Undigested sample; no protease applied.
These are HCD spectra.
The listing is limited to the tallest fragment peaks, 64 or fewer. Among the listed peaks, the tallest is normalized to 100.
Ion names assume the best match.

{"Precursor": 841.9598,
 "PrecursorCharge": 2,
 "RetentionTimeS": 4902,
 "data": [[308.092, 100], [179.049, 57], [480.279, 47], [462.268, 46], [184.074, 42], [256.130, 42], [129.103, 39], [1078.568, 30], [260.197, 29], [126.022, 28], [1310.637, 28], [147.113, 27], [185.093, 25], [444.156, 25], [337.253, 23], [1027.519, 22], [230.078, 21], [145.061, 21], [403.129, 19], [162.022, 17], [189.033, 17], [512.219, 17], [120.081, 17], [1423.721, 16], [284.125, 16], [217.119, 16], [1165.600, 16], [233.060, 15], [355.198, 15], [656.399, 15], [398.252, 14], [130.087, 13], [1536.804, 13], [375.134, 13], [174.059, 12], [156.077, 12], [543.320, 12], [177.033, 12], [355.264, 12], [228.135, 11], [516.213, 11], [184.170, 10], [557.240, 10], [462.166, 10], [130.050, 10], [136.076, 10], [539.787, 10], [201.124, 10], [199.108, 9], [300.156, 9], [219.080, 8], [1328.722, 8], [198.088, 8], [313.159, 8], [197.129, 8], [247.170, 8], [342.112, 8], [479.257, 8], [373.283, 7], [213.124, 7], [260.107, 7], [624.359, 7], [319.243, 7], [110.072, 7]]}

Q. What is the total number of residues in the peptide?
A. Residues: 16.

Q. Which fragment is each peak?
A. 147.113 y1 +K, 260.197 y2 +L, 373.283 y3 +I, 656.399 y6 +PGE, 543.320 y10^2, 1328.722 y12 +QD, 185.093 b2 +[Acetyl]-AA, 256.130 b3 +A, 355.198 b4 +V, 1027.519 b10, 1310.637 b13 +PGE, 1423.721 b14 +I, 1536.804 b15 +L, 129.103 y1-H2O, 130.087 y1-NH3, 228.135 a3, 284.125 internal-PGE, 300.156 internal-GEI

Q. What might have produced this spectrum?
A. [Acetyl]-AAAVQDSRVSPGEILK, firm

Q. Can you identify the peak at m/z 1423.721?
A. The ion at m/z 1423.721 is b14, corresponding to the first 14 residues (AAAVQDSRVSPGEI), charge 1+.

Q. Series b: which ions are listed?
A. b2, b3, b4, b10, b13, b14 and b15.